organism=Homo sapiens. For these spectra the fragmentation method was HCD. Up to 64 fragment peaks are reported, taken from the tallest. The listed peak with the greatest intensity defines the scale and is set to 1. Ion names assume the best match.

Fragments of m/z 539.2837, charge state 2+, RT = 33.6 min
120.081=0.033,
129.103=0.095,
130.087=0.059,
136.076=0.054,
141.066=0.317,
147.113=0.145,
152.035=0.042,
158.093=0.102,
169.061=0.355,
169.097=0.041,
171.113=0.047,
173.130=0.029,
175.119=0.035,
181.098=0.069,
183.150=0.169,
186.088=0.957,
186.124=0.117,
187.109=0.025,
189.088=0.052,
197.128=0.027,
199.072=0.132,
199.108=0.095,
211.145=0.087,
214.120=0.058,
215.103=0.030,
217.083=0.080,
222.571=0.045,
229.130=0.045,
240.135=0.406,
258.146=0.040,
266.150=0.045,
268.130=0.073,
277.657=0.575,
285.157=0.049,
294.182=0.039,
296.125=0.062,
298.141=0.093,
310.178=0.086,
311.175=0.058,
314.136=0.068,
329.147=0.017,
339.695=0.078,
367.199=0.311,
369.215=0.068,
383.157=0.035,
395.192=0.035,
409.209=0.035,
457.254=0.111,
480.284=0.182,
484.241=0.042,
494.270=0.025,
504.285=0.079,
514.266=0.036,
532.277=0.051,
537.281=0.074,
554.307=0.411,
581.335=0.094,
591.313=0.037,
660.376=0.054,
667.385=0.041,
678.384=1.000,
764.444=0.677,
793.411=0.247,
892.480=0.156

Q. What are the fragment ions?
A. 147.11 [y1 +K], 310.18 [y2 +Y], 367.20 [y3 +G], 480.28 [y4 +I], 581.34 [y5 +T], 678.38 [y6 +P], 339.70 [y6 2+], 793.41 [y7 +D], 892.48 [y8 +V], 186.09 [b2 +AN], 285.16 [b3 +V], 129.10 [y1-H2O], 130.09 [y1-NH3], 660.38 [y6-H2O], 169.06 [b2-NH3], 268.13 [b3-NH3], 383.16 [b4-NH3], 158.09 [a2], 171.11 [internal IG], 181.10 [internal PT-H2O], 186.12 [internal NV-CO], 187.11 [internal VD-CO], 199.11 [internal PT], 214.12 [internal NV], 215.10 [internal VD], 296.13 [internal DPT-H2O], 314.14 [internal DPT], 329.15 [internal NVD], 369.22 [internal PTIG], 532.28 [internal PTIGY], 136.08 [imm Y]

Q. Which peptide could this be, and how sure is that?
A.
  ANVDPTIGYK [99%]